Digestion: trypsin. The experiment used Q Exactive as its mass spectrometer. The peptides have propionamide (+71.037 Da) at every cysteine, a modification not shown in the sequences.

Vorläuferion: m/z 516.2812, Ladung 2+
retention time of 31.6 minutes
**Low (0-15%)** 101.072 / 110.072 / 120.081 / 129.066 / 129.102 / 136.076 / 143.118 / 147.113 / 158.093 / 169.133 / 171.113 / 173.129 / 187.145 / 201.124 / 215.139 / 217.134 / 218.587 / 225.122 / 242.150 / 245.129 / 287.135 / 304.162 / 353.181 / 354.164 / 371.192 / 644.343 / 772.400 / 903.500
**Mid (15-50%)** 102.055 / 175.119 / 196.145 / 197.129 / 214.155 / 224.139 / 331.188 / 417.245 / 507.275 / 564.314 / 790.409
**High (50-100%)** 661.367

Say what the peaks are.
101.07: a1, 102.06: immonium E, 120.08: immonium F, 158.09: y1-NH3, 175.12: y1, 214.16: a2, 217.13: PF-CO internal, 224.14: b2-H2O, 225.12: b2-NH3, 242.15: b2, 245.13: PF internal, 287.14: y2-NH3, 304.16: y2, 331.19: y5²⁺, 353.18: b3-H2O, 354.16: b3-NH3, 371.19: b3, 417.25: y3, 507.28: p-H2O²⁺, 564.31: y4, 644.34: y5-NH3, 661.37: y5, 772.40: y6-H2O, 790.41: y6, 903.50: y7

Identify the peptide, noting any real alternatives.
QLEPFIER (confidence 99%)

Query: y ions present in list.
y1, y2, y3, y4, y5, y6 and y7.

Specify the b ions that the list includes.
b2 and b3.

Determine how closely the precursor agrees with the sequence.
The theoretical m/z is 516.2796, which gives an error of +3.0 ppm.

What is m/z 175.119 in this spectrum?
The ion y1 gives the peak at m/z 175.119; it corresponds to the last residue (R), charge 1+.